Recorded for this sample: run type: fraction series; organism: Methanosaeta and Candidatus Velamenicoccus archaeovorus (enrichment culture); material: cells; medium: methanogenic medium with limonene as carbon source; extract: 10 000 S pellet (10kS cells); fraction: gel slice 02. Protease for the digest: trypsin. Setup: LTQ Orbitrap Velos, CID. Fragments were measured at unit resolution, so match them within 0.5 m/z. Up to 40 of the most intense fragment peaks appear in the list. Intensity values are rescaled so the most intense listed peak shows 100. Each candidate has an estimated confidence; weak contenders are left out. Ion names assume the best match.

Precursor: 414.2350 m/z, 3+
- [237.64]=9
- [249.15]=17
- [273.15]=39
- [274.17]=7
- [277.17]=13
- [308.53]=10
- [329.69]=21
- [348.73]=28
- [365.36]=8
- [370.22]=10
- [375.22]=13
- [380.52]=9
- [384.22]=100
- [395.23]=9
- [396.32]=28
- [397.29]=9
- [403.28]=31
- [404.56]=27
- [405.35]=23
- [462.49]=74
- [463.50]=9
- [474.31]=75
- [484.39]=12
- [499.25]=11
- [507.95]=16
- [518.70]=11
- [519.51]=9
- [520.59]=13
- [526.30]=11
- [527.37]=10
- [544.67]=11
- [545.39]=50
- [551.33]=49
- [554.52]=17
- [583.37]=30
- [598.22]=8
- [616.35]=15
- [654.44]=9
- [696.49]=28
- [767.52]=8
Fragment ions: [(403.28, "y3"), (474.31, "y4"), (237.64, "y4++"), (545.39, "y5"), (273.15, "y5++"), (329.69, "y6++"), (499.25, "y9++"), (583.37, "b5"), (696.49, "b6"), (348.73, "b6++"), (767.52, "b7"), (384.22, "b7++"), (484.39, "b9++")]
ID: DKLPELAAEVR
Assignment confidence: confident
Mass error: +0.7 ppm; Bonds covered: 6 of 10; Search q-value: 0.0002; Stretches of unproven order: D1-K2, L3-E5, V10-R11